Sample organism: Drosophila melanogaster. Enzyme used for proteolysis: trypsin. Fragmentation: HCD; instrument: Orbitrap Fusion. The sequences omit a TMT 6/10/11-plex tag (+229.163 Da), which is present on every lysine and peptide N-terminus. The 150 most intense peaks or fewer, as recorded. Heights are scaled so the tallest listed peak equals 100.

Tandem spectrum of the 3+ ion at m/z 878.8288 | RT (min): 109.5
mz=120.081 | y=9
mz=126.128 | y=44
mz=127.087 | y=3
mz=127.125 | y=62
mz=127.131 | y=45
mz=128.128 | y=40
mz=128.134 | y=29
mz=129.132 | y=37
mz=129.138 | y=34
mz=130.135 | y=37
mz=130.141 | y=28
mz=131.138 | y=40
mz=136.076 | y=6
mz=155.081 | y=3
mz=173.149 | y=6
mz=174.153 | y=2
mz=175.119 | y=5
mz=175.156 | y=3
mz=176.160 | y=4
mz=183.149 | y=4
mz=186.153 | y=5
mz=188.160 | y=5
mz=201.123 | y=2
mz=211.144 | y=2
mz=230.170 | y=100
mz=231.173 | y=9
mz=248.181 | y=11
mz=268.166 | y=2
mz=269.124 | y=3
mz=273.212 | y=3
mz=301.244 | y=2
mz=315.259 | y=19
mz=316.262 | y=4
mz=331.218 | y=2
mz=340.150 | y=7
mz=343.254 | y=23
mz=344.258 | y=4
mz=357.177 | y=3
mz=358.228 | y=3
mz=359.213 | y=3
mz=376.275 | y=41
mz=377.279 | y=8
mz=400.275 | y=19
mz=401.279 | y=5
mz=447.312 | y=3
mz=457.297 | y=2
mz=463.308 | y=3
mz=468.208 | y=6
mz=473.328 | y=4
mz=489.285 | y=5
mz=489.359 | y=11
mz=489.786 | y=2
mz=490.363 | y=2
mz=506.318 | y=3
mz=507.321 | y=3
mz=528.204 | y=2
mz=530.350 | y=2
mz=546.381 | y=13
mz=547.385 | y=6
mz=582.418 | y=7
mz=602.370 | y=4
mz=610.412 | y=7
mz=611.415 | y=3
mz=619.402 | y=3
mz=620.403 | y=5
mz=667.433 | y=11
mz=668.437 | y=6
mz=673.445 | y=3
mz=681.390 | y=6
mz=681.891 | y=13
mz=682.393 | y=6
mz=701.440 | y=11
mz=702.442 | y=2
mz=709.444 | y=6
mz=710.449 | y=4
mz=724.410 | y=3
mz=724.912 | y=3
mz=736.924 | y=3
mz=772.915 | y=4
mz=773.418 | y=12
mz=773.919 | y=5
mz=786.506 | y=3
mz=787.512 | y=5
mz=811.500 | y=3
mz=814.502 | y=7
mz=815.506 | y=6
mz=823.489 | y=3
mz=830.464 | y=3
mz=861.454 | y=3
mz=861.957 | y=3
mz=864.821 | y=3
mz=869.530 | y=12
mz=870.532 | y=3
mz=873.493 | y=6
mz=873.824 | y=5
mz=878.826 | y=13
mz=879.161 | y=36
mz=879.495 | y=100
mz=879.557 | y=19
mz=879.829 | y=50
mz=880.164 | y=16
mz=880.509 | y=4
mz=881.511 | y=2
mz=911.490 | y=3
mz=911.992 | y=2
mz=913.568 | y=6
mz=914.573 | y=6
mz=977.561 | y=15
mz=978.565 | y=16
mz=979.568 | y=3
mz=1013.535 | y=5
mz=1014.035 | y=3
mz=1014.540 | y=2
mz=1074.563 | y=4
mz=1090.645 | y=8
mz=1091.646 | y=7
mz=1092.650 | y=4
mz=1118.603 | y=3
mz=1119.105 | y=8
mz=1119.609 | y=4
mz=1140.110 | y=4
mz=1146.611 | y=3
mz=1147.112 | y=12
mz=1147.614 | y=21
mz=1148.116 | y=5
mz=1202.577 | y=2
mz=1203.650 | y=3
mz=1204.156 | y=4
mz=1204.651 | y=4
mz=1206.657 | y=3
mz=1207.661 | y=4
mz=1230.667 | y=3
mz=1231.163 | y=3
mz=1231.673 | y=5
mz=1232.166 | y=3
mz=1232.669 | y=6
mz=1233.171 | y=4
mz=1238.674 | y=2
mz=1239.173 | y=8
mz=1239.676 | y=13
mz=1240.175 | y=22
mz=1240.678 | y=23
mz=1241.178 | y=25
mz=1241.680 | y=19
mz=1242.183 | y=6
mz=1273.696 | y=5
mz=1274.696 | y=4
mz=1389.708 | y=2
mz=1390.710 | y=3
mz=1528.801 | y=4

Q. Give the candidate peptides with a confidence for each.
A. {"LGPLGFVSTGDRDLPGNYGLK": "near certain"}

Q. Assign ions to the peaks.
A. 376.275 = y1, 489.359 = y2, 546.381 = y3, 709.444 = y4, 823.489 = y5, 880.509 = y6, 977.561 = y7, 489.285 = y7++, 1090.645 = y8, 681.390 = y10++, 861.454 = y14++, 1146.611 = y20++, 343.254 = b1, 400.275 = b2, 610.412 = b4, 667.433 = b5, 814.502 = b6, 913.568 = b7, 1273.696 = b11, 772.915 = b13++, 315.259 = a1, 582.418 = a4, 786.506 = a6, 878.826 = precursor+++, 268.166 = GPL internal, 269.124 = PGN internal, 120.081 = Imm-F, 136.076 = Imm-Y, 230.170 = cleaved tag, 126.128 = reporter ion, 127.125 = reporter ion, 127.131 = reporter ion, 128.128 = reporter ion, 128.134 = reporter ion, 129.132 = reporter ion, 129.138 = reporter ion, 130.135 = reporter ion, 130.141 = reporter ion, 131.138 = reporter ion, 231.173 = cleaved tag 13C, 316.262 = a1 13C, 344.258 = b1 13C, 377.279 = y1 13C, 401.279 = b2 13C, 489.786 = y7++ 13C, 490.363 = y2 13C, 547.385 = y3 13C, 611.415 = b4 13C, 668.437 = b5 13C, 710.449 = y4 13C, 815.506 = b6 13C, 861.957 = y14++ 13C, 879.161 = precursor+++ 13C, 879.495 = precursor+++ 13C2, 879.829 = precursor+++ 13C3, 881.511 = y6 13C, 914.573 = b7 13C, 978.565 = y7 13C, 979.568 = y7 13C2, 1091.646 = y8 13C, 1092.650 = y8 13C2, 1274.696 = b11 13C

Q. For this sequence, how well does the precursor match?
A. Calculated m/z: 878.8267; error: +2.4 ppm.

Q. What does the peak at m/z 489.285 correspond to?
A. The annotation at m/z 489.285 is y7++, which stands for the last 7 residues (PGNYGLK), charge 2+.

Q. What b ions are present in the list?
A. b1, b2, b4, b5, b6, b7, b11 and b13.